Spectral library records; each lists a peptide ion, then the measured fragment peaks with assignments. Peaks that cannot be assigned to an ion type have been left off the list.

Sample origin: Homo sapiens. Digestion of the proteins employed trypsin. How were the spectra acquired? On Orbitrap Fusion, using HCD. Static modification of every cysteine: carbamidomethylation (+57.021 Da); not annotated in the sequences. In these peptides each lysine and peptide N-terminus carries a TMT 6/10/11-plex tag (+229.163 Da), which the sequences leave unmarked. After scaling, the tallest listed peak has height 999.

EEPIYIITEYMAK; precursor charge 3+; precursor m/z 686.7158
136.076 330 immonium Y
203.102 28 int TE-CO
230.170 146 cleaved tag
231.097 68 int TE
376.275 303 y1
447.312 531 y2
488.255 57 b2
578.353 385 y3
585.309 64 b3
670.400 46 a4
672.364 29 y9-NH3++
698.392 458 b4
741.417 364 y4
852.445 27 y5-H2O
861.455 999 b5
870.459 158 y5
946.546 36 a6
971.507 234 y6
974.539 529 b6
1084.588 49 y7
1087.620 98 b7
1317.718 30 b9
Certainty: 0.90

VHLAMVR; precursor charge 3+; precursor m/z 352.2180
104.053 41 immonium M
110.071 739 immonium H
112.087 25 immonium R-NH3
157.133 40 int LA-CO
158.093 95 y1-NH3
175.090 99 int AM-CO
175.119 402 y1
185.128 31 int LA
203.085 132 int AM
203.121 118 int MV-CO
230.170 518 cleaved tag
231.116 53 int MV
233.652 149 b2++
257.161 217 y2-NH3
274.187 100 y2
290.194 28 b3++
301.243 465 a1
316.169 25 int LAM
325.713 20 b4++
329.238 999 b1
363.708 18 y6++
388.201 62 y3-NH3
405.228 242 y3
438.302 204 a2
459.236 37 y4-NH3
466.298 717 b2
476.265 735 y4
589.349 203 y5
Certainty: 0.99

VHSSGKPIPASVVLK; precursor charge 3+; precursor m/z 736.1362
110.071 64 immonium H
230.170 465 cleaved tag
301.243 99 a1
329.238 255 b1
376.275 296 y1
466.296 103 b2
471.814 44 y7++
489.359 201 y2
527.824 407 b6++
553.330 43 b3
576.351 97 b7++
588.430 217 y3
626.722 66 y14+++
632.892 999 b8++
687.496 95 y4
716.934 119 b10++
730.130 135 precursor-H2O+++
760.453 127 b11++
774.530 168 y5
809.989 136 b12++
827.538 77 y12++
845.569 44 y6
859.521 181 b13++
871.055 208 y13++
916.064 71 b14++
939.584 358 y14++
942.619 838 y7
1152.756 257 y9
1264.778 81 b8
Certainty: 0.99

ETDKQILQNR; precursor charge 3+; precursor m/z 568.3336
101.071 52 immonium Q
112.087 101 immonium R-NH3
158.092 89 y1-NH3
175.119 421 y1
230.170 442 cleaved tag
242.150 59 int QI
272.135 179 y2-NH3
289.162 49 y2
331.218 80 a1
359.213 205 b1
400.194 89 y3-NH3
417.221 71 y3
466.777 210 b4++
530.305 226 y4
530.806 659 b5++
562.332 225 precursor-H2O+++
562.661 633 precursor-NH3+++
564.858 999 y7++
575.288 707 b3
587.348 742 b6++
622.370 72 y8++
643.391 148 y5
643.891 547 b7++
672.895 335 y9++
707.921 348 b8++
756.425 48 b9-NH3++
771.450 98 y6
Certainty: 0.99

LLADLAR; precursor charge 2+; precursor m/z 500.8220
112.087 24 immonium R-NH3
158.092 88 y1-NH3
175.119 390 y1
229.130 86 y2-NH3
230.170 276 cleaved tag
246.156 26 y2
300.155 23 int LAD
315.259 71 a1
342.213 28 y3-NH3
343.254 158 b1
359.240 628 y3
456.339 111 b2
491.817 23 precursor-H2O++
527.376 83 b3
545.305 55 y5
642.403 999 b4
658.390 183 y6
727.493 24 a5
755.487 289 b5
826.530 126 b6
Certainty: 0.99